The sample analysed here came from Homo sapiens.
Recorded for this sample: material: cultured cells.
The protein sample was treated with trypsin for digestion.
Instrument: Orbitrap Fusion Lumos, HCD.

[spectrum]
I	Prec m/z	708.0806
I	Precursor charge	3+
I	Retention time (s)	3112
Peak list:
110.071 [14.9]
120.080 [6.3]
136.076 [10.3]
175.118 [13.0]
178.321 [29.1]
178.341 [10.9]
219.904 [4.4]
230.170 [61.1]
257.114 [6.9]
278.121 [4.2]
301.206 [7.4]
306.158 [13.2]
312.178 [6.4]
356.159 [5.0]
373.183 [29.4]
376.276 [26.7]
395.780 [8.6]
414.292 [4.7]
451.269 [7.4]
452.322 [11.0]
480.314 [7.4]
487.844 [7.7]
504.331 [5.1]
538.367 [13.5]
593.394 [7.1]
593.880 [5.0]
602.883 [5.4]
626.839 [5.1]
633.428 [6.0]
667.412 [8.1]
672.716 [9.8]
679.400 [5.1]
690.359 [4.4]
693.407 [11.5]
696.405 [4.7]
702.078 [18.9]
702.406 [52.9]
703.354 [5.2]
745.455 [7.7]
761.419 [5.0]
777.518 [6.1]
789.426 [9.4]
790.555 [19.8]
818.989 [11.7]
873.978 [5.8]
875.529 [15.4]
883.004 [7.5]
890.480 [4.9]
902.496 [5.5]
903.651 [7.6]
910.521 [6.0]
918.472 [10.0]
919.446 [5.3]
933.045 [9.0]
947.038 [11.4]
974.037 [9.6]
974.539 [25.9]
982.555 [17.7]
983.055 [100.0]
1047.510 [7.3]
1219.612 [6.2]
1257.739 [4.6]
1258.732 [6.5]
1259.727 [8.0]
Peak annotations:
ion	m/z
intact tag	230.170
precursor-NH3^3+	702.406
b3	373.183
y1	376.276
y3	790.555
precursor-H2O^3+	702.078
y12^2+	875.529
y6^2+	538.367
y11^2+	818.989
y4^2+	452.322
b8	918.472
b7	789.426
y13^2+	933.045
y3^2+	395.780
y8^2+	667.412
y5^2+	487.844
y10^2+	745.455
y4	903.651
b9	1047.510
immonium F	120.080
b11	1219.612
b14^2+	873.978
y7^2+	602.883
y7-H2O^2+	593.880
b3-NH3	356.159
a8	890.480
b6	690.359
Rank 1: RTDIFGVEETAIGK(tmt)K(tmt)
P(correct): 99%
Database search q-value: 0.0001; Protein: Splicing factor 3A subunit 1 (SF3A1, Q15459); Protein's organism: Homo sapiens